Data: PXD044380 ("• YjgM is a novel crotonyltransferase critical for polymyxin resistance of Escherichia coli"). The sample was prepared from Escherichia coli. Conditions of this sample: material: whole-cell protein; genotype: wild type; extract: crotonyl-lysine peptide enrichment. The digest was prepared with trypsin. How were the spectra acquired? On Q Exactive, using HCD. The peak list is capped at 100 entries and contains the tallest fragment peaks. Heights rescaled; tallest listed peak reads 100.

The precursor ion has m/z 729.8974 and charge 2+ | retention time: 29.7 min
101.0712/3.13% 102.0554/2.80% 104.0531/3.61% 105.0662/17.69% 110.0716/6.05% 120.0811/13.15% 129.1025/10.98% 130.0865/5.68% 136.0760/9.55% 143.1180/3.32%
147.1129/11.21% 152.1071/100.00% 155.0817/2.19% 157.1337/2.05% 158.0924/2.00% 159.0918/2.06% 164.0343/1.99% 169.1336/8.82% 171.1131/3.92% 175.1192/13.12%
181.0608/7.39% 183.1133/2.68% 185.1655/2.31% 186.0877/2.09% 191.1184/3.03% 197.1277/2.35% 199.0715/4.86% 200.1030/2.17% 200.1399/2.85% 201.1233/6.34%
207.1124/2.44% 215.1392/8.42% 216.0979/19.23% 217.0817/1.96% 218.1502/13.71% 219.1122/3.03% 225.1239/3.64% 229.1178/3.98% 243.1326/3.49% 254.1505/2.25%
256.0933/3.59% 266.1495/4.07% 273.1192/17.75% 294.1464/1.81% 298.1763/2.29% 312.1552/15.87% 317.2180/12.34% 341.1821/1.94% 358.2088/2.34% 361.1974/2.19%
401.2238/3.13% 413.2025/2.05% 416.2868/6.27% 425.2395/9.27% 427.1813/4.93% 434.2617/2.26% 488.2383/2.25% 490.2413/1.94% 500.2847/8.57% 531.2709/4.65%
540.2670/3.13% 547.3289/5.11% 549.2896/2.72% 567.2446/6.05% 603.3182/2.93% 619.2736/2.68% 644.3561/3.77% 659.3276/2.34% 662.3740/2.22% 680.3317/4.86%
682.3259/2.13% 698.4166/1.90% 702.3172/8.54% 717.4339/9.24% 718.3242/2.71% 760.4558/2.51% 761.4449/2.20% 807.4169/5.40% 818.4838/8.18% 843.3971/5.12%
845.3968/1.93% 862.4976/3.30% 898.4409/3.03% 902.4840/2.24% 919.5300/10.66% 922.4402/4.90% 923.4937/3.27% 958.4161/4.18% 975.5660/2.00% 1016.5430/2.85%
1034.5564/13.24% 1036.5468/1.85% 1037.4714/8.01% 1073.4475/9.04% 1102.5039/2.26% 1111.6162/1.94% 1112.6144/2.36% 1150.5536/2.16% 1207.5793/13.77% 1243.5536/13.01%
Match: LDK[+68.0262]DTTGLMVVAK
Match probability: 0.99
Modified residues: crotonylation on K3
Elemental formula: C64H111N15O21S
Calculated monoisotopic mass: 1457.7800 Da
Intensity explained: 24%
Bond coverage: 10 of 12
Protein's organism: Escherichia coli
Stretches of unproven order: L1-D2, G7-L8
Peak annotations: 147.1129 y1, 218.1502 y2, 317.2180 y3, 416.2868 y4, 547.3289 y5, 717.4339 y7, 818.4838 y8, 919.5300 y9, 1034.5564 y10, 229.1178 b2, 425.2395 b3, 540.2670 b4, 129.1025 y1-18, 130.0865 y1-17, 200.1399 y2-18, 1016.5430 y10-18, 201.1233 a2, 401.2238 internal GLMV, 413.2025 internal K[+68.0262]DT, 427.1813 internal DK[+68.0262]D, 104.0531 Imm-M